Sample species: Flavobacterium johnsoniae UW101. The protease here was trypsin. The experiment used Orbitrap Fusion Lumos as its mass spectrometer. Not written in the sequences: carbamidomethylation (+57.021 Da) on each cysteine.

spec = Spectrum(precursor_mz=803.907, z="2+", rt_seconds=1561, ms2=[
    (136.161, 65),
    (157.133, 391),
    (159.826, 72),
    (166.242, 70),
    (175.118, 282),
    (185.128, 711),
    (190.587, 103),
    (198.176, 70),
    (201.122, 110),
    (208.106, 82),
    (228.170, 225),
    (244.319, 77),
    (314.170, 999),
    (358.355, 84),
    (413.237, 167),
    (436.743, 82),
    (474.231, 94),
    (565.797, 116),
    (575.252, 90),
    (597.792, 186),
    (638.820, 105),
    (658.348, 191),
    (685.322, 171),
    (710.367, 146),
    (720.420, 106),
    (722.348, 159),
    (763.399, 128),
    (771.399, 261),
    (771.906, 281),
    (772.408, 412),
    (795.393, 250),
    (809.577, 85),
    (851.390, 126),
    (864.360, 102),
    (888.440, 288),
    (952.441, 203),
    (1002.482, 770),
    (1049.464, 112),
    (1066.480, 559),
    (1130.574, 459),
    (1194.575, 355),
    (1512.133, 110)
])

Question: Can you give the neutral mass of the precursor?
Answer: 1605.799 Da, calculated as (m/z − 1.00728) × 2.

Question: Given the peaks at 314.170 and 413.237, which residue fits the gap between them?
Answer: The spacing of 99.067 matches valine (V), whose residue mass is 99.068.

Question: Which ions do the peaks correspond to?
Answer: 175.12 y1 +R, 722.35 y6, 851.39 y7 +E, 952.44 y8 +T, 1066.48 y9 +N, 1194.58 y10 +K, 597.79 y10++, 185.13 b2 +AL, 314.17 b3 +E, 413.24 b4 +V, 474.23 y4-CH4SO, 658.35 y6-CH4SO, 888.44 y8-CH4SO, 1002.48 y9-CH4SO, 1130.57 y10-CH4SO, 157.13 a2, 771.91 precursor-CH4SO++, 795.39 precursor-NH3++, 228.17 int(VK), 772.41 precursor-CH4SO++ isotope

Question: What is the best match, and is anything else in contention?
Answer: ALEVKNTEAIM(+15.99)TDR
Estimated confidence: confident